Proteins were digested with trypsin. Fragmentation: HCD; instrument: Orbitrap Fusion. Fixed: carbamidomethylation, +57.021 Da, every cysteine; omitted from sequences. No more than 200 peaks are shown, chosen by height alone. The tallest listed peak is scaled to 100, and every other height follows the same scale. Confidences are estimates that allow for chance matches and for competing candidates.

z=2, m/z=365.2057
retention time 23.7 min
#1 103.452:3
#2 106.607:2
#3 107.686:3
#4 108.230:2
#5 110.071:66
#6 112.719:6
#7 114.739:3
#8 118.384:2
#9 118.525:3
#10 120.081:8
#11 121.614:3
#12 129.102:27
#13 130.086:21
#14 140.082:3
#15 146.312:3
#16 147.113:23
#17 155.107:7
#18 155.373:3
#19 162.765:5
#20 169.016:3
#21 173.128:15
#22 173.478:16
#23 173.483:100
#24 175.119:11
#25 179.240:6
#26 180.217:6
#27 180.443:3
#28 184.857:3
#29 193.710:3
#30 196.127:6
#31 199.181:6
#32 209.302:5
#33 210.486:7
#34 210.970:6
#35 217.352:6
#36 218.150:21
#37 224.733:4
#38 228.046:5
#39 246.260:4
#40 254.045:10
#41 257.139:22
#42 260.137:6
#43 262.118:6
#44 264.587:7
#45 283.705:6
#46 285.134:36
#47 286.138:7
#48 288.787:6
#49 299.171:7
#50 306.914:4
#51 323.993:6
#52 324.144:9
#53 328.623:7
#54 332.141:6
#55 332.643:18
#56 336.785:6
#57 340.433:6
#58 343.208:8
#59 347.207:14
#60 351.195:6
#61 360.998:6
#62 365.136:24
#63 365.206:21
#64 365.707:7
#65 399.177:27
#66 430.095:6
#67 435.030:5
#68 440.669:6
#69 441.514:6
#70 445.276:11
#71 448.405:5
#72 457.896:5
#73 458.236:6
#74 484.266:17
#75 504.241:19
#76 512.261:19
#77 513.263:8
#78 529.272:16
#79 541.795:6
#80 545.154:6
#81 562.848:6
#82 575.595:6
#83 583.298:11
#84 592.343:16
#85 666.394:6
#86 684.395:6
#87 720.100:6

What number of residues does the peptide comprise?
Residues: 7.

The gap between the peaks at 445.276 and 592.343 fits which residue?
Peak-to-peak difference 147.067; matches phenylalanine (F), residue mass 147.068.

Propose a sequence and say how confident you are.
- HFGGIAK, 0.98

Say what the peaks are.
immonium H (110.07); b2 (285.13); b4 (399.18); y1-18 (129.10); y1 (147.11); a2 (257.14); y2 (218.15); y1-17 (130.09); parent^2+ (365.21); b5 (512.26); a5 (484.27); y6 (592.34); b6 (583.30); y5 (445.28); b3-18 (324.14); immonium F (120.08); b5 13C (513.26); parent^2+ 13C (365.71); b2 13C (286.14); internal-GGIA (299.17); internal-FGG (262.12)

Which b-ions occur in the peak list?
b2, b4, b5 and b6.

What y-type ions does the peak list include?
y1, y2, y5 and y6.

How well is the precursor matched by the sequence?
Referenced to the computed m/z of 365.2058, the error is -0.2 ppm.

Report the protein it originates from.
NAD(P)H dehydrogenase (quinone) (CHLRE_10g456000v5, A8I0H0), residues 269 to 275.